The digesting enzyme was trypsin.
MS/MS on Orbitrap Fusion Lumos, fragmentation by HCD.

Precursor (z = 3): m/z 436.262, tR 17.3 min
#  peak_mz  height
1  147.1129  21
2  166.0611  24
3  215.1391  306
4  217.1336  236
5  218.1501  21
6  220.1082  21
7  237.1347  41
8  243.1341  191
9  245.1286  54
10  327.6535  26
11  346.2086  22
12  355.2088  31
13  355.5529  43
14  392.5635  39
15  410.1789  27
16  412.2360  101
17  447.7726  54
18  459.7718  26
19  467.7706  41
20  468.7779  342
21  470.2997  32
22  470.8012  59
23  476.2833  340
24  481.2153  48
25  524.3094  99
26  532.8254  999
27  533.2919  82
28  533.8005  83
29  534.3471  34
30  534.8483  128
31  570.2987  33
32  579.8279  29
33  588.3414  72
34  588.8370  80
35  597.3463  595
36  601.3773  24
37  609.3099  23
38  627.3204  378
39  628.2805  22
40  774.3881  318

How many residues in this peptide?
The peptide has 11 residues.

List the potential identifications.
LELGHRAQVRK
Confidence: 0.99
Next best: -

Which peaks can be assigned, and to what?
- 147.11: y1
- 601.38: y5
- 447.77: y7++
- 476.28: y8++
- 532.83: y9++
- 355.55: y9+++
- 597.35: y10++
- 243.13: b2
- 467.77: y8-NH3++
- 524.31: y9-NH3++
- 588.34: y10-H2O++
- 588.84: y10-NH3++
- 215.14: a2